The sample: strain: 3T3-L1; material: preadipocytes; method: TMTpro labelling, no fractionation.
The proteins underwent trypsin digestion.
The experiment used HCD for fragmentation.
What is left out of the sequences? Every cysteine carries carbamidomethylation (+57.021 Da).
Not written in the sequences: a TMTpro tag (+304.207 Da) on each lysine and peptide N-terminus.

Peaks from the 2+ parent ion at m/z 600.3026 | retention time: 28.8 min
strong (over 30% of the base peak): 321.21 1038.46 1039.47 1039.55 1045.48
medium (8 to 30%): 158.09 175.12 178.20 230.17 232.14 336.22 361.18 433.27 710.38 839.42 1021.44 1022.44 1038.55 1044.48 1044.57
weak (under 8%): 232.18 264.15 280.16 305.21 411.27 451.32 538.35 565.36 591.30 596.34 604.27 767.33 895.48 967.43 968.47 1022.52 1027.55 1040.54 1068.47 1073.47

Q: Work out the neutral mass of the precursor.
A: Take the m/z, subtract 1.00728, multiply what remains by 2, and you get 1198.591 Da.

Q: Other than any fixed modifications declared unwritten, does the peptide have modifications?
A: The answer is no.

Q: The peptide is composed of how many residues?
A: Residue count: 7.

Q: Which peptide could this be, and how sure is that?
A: QYNEEGR [0.99]

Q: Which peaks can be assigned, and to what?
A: y1-NH3 158.09 | y1 175.12 | y2 232.14 | tag ion 305.21 | y3 361.18 | b1 433.27 | parent-H2O++ 591.30 | b2 596.34 | y5 604.27 | b3 710.38 | y6 767.33 | b4 839.42 | b5 968.47

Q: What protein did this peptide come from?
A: Heterogeneous nuclear ribonucleoprotein U-like protein 1 (Hnrnpul1, Q8VDM6), residues 594 to 600.

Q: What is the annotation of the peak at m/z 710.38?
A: The peak at m/z 710.38 is b3: the first 3 residues (QYN), charge 1+.